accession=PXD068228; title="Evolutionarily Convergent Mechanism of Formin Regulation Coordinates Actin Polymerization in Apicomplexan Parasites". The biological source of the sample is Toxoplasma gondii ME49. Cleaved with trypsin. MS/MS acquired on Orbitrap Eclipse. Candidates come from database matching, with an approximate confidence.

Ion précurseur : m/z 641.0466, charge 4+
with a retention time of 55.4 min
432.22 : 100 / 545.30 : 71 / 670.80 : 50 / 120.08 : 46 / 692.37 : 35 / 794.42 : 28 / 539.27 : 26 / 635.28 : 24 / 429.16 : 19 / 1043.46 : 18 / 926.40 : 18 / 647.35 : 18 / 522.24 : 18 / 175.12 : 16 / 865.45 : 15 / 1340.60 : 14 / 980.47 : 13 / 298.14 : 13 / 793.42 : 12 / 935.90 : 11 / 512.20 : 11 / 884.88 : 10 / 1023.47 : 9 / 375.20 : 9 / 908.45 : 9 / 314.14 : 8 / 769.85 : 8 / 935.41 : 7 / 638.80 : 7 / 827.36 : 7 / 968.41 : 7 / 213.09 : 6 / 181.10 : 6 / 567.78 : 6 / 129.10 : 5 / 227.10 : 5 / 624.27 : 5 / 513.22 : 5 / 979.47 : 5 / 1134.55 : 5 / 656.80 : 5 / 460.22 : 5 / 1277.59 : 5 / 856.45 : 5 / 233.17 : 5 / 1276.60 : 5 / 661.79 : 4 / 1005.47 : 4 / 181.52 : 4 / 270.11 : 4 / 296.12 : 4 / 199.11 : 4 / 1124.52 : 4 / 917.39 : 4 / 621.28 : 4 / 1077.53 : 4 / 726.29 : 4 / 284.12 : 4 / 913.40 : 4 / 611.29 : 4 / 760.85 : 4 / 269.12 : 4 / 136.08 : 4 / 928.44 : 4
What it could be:
* M[Oxidation]PKPFSHSDPEAPTDDTFLGAER	high, 99%
Formula: C111H165N29O39S
Calculated monoisotopic mass: 2560.1540 Da
Mass error: +1.3 ppm
Backbone bonds with an ion: 13 of 22
Protein match: Poly(ADP-ribose) polymerase and DNA-Ligase Zn-finger region domain-containing protein (TGME49_293510, A0A125YUF2)
Residues: 152-174
Protein's organism: Toxoplasma gondii
Neutral mass: 2560.157 Da
Peak identities:
  120.08 Imm-F
  175.12 y1
  181.10 b2-CH4SO
  199.11 int. PT
  213.09 int. DP
  227.10 int. PE
  296.12 int. PTD-H2O
  298.14 int. PEA
  314.14 int. PTD
  375.20 y3
  429.16 int. SDPE
  432.22 y4
  522.24 b9²⁺
  545.30 y5
  611.29 y11²⁺
  635.28 b11²⁺
  661.79 b12-H2O²⁺
  670.80 b12²⁺
  692.37 y6
  760.85 b14-H2O²⁺
  769.85 b14²⁺
  793.42 y7
  827.36 b15²⁺
  884.88 b16²⁺
  908.45 y8
  926.40 b17-H2O²⁺
  928.44 b8
  935.41 b17²⁺
  935.90 b17²⁺ iso1
  979.47 b9-CH4SO
  1005.47 y9-H2O
  1023.47 y9
  1043.46 b9
  1124.52 y10
  1276.60 b12-CH4SO
  1277.59 b12-CH4SO iso1
  1340.60 b12